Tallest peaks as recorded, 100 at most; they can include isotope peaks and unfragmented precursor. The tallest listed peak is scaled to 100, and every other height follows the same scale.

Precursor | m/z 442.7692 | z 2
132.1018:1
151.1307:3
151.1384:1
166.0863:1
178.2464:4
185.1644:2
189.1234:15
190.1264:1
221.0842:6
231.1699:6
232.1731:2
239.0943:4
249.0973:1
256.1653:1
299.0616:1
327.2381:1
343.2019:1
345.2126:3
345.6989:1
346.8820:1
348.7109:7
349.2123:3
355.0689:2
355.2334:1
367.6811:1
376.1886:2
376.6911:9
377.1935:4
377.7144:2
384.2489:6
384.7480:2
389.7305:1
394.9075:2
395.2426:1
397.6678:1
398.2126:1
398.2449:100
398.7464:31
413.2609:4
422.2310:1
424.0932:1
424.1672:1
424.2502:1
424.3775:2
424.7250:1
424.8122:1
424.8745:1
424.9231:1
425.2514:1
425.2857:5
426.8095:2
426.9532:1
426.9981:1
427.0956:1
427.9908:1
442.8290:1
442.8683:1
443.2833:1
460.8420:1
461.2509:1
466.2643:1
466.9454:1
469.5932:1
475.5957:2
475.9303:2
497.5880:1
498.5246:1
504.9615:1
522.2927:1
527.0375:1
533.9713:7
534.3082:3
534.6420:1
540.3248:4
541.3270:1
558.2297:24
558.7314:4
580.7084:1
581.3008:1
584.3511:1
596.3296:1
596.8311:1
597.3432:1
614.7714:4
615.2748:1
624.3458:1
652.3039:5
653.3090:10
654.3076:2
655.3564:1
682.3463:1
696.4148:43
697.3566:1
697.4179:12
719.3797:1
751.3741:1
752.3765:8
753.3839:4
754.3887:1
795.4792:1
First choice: NRAVVGVVA 0.99
Mods: none; Chemical formula: C38H69N13O11; Calculated mass: 883.5240 Da; Backbone bonds with an ion: 4 of 8; Order not fixed by the main ion series: N1-V5
Identified fragments:
m/z 398.2449: b8 2+
m/z 696.4148: b7
m/z 398.7464: b8 2+ isotope
m/z 189.1234: y2
m/z 697.4179: b7 isotope
m/z 348.7109: b7 2+
m/z 540.3248: b5
m/z 349.2123: b7 2+ isotope
m/z 345.2126: y4
m/z 597.3432: b6
m/z 541.3270: b5 isotope
m/z 389.7305: b8-NH3 2+
m/z 355.2334: int VVGV
m/z 795.4792: b8
m/z 256.1653: int VVG
m/z 190.1264: y2 isotope

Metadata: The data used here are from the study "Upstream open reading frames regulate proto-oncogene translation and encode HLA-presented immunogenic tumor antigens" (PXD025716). The specimen is from Homo sapiens. Recorded for this sample: material: CD34-enriched hematopoietic progenitor cells from mobilized blood; clinical group: benign (no hematological malignancy); extract: HLA class I peptides (W6/32 immunoaffinity); method: nano-LC-MS/MS, Orbitrap Fusion Lumos, CID, positive. Take into account that no protease digestion was applied to these peptides. Spectra were acquired by CID fragmentation.